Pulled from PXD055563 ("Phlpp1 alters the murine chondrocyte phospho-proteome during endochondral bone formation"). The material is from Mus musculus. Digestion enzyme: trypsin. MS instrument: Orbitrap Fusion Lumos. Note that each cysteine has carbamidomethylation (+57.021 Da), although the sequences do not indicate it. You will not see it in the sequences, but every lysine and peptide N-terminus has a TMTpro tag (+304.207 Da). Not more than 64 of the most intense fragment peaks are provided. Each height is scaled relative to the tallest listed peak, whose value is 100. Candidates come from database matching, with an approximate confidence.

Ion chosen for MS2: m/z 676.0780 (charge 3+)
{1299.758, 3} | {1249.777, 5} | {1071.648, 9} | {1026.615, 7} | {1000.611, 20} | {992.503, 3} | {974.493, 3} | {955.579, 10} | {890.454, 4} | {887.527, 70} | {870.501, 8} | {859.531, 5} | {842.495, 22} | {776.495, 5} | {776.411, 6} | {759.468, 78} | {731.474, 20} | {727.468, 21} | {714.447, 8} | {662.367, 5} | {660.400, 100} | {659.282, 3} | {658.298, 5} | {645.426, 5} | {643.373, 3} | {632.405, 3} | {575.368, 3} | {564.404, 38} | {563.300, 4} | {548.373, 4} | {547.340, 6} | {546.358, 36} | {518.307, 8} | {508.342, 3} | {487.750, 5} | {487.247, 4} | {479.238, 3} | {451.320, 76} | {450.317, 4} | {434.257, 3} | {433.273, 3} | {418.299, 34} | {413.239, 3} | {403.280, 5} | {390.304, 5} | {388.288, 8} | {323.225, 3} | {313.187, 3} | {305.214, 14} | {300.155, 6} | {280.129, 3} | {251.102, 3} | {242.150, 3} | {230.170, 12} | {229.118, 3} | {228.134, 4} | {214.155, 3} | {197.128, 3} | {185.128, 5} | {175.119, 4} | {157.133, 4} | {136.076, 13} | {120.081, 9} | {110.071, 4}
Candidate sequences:
- LQNVQIALDYLK - near certain
Elemental formula: C81[13C]14H158N18[15N]4O25
Mass error: +0.1 ppm
Cleavages seen: 11 of 11
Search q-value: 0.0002
Protein's organism: Mus musculus
Neutral mass: 2025.212 Da
Residues the ladder does not order: none
Explained peaks: 136.08 immonium Y, 157.13 int IA-CO, 185.13 int IA, 214.16 int QI-CO, 228.13 int VQ, 229.12 int LD, 242.15 int QI, 300.16 int ALD, 305.21 cleaved tag, 313.19 int QIA, 390.30 a1, 413.24 y4-NH3++, 418.30 b1, 451.32 y1, 546.36 b2, 564.40 y2, 632.41 a3, 643.37 b3-NH3, 660.40 b3, 727.47 y3, 731.47 a4, 759.47 b4, 842.50 y4, 859.53 a5, 870.50 b5-NH3, 887.53 b5, 955.58 y5, 1000.61 b6, 1026.62 y6, 1071.65 b7, 1299.76 b9